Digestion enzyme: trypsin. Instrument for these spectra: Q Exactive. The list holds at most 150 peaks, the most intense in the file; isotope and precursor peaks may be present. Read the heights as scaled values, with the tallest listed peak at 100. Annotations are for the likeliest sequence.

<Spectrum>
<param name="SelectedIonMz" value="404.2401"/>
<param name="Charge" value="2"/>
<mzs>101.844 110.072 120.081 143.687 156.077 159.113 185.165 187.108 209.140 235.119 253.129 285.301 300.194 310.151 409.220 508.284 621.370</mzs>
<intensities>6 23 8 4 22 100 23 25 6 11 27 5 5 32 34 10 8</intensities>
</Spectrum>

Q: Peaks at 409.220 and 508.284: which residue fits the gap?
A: A residue mass of 99.068, that of valine (V), matches the observed gap of 99.064.

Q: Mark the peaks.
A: 159.113 a2; 409.220 y4; 310.151 y3; 253.129 y2; 187.108 b2; 110.072 Imm-H; 156.077 y1; 235.119 y2-H2O; 508.284 y5; 621.370 y6; 300.194 b3

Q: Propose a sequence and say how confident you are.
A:
  SVIVVGPH	very high

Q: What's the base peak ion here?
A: It is a2 at m/z 159.113: the first 2 residues (SV), charge 1+, minus CO.

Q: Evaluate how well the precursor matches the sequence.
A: +0.8 ppm, based on a calculated m/z of 404.2398.

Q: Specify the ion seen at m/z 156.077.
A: The signal at m/z 156.077 corresponds to y1, namely the last residue (H), charge 1+.

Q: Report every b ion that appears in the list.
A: b2 and b3.